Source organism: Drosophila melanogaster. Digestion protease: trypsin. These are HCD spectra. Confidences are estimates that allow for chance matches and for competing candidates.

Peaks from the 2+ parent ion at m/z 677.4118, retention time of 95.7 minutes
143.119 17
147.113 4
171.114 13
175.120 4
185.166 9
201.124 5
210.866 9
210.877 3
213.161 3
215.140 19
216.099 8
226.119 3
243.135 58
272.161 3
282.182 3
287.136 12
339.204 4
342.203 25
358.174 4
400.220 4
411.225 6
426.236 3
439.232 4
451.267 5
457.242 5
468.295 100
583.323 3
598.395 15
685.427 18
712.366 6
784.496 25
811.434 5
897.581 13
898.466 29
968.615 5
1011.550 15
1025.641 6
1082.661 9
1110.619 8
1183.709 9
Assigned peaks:
147.113: y1
598.395: y5
685.427: y6
784.496: y7
897.581: y8
968.615: y9
1025.641: y10
1082.661: y11
1183.709: y12
171.114: b2
272.161: b3
457.242: b6
439.232: b6-H2O
143.119: a2
216.099: internal TGG
287.136: internal TGGA
339.204: internal PQL
426.236: internal SPQL
Likeliest peptide: AVTGGAIVSPQLIK
Confidence: 99%
Modified residues: none | Formula: C61H108N16O18 | Precursor mass error: +4.6 ppm | Share of listed intensity explained: 35% | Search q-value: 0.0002 | Organism: Drosophila melanogaster | Precursor neutral mass: 1352.809 Da
Likely co-fragmented peptide: IEVISVEDPPVR, 2+, precursor 676.88. Ions: y1 175.120, b2 243.135, b3 342.203, y4 468.295, y5 583.323, y6 712.366, y7 811.434, y8 898.466, y9 1011.550, y10 1110.619